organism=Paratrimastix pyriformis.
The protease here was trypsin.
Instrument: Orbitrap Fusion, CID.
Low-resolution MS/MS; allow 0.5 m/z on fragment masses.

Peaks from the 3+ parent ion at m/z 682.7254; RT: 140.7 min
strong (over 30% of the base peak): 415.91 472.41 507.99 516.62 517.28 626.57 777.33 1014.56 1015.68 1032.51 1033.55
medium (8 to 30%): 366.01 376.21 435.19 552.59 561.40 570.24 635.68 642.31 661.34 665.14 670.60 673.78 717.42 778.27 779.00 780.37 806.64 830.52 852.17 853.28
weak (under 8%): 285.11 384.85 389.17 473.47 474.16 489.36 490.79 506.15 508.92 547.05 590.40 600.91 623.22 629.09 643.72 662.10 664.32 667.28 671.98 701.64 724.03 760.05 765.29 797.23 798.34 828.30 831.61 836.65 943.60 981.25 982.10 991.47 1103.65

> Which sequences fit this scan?
[TMT6plex]-LGVAFLLAPSAPSSAPYR
Estimated probability: 0.99

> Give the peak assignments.
* 435.19 = y3
* 506.15 = y4
* 777.33 = y7
* 389.17 = y7++
* 1032.51 = y10
* 516.62 = y10++
* 1103.65 = y11
* 552.59 = y11++
* 665.14 = y13++
* 570.24 = b4
* 717.42 = b5
* 830.52 = b6
* 415.91 = b6++
* 943.60 = b7
* 472.41 = b7++
* 1014.56 = b8
* 635.68 = b11++
* 806.64 = b15++
* 626.57 = b11-H2O++
* 507.99 = b8++ or y10-H2O++
* 778.27 = y7 13C
* 831.61 = b6 13C
* 1033.55 = y10 13C

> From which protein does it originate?
3'-5' exonuclease domain-containing protein (PAPYR_2681, A0ABQ8UNW7), residues 1424 to 1441.